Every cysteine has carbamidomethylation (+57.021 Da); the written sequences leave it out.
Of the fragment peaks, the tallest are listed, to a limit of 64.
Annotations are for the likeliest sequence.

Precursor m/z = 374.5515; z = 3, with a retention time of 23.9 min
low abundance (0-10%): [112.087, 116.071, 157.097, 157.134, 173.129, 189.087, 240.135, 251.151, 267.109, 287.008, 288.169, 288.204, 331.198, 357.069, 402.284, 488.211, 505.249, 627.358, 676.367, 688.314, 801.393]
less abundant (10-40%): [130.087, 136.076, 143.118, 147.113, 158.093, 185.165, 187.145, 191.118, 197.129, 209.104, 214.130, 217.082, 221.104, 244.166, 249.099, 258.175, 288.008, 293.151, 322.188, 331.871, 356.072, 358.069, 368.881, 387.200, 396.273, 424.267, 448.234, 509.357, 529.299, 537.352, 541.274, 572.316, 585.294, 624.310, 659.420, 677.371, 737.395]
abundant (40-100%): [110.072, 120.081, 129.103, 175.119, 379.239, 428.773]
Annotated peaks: y1 +R 175.119 | y2 +L 288.204 | y3 +C 448.234 | y4 +H 585.294 | y4++ 293.151 | b2 +RG 214.130 | b4 +PL 424.267 | b5 +L 537.352 | y1-NH3 158.093 | a4 396.273 | a5 509.357 | immonium H 110.072 | immonium R-NH3 112.087
Proposed sequence: RGPLLHCLR
How sure: firm
PTMs: only the fixed ones
Molecular formula: C48H84N18O11S
Precursor mass error: +3.5 ppm
Explained intensity: 29%
Bonds covered: 6 of 8
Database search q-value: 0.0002
Stretches of unproven order: R1-G2, P3-L4

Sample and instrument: The sample material stems from Cricetulus griseus. Cells treated briefly with cycloheximide, pelleted, RIPA lysis with sonication, semi-automated SP3 tryptic digestion; nano-LC C18 (50 cm PepMap) 140 min gradient, Orbitrap Eclipse positive-mode DDA with HCD, Orbitrap MS2. Digested with trypsin. Instrument = Orbitrap Eclipse; fragmentation = HCD.